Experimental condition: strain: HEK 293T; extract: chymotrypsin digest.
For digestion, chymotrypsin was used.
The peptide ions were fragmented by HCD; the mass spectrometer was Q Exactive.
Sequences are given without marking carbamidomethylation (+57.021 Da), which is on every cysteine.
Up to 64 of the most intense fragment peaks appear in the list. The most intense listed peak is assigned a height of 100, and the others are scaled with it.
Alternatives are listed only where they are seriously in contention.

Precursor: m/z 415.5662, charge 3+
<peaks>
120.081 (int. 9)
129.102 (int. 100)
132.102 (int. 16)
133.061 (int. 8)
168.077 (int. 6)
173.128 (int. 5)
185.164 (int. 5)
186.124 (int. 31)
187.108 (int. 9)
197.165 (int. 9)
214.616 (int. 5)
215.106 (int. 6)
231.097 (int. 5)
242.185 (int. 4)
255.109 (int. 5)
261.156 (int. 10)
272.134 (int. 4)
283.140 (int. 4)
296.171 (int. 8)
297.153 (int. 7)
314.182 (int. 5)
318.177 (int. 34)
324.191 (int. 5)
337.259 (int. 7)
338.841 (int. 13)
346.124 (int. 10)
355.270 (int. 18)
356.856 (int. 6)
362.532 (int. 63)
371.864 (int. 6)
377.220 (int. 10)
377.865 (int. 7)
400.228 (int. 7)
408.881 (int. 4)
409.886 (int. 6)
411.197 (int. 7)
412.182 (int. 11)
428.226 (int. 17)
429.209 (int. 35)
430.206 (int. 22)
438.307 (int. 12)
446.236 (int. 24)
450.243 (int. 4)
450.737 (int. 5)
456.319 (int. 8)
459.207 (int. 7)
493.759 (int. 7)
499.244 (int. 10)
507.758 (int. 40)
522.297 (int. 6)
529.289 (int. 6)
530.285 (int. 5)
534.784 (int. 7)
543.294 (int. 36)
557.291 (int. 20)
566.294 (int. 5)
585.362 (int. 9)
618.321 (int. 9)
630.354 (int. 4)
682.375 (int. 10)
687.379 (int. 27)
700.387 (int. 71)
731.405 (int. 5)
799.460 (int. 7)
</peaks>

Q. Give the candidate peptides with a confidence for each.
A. {"KLITEDVQGKN": "99%"}

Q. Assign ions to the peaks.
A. 700.387 is b6; 429.209 is y4-NH3; 318.177 is y3; 446.236 is y4; 355.270 is b3; 428.226 is y4-H2O; 438.307 is b4-H2O; 346.124 is int(TED); 261.156 is y2; 682.375 is b6-H2O; 585.362 is b5; 456.319 is b4; 133.061 is y1; 337.259 is b3-H2O; 459.207 is int(ITED); 400.228 is b7++; 799.460 is b7; 409.886 is precursor-NH3+++; 215.106 is y4-NH3++; 314.182 is int(QGK); 242.185 is b2

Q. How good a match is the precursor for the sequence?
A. Since the calculated m/z is 415.5663, the error works out to -0.4 ppm.

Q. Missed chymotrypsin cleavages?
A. 1, after L2.

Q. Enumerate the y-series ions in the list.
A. y1, y2, y3 and y4.

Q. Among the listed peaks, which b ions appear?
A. b2, b3, b4, b5, b6 and b7.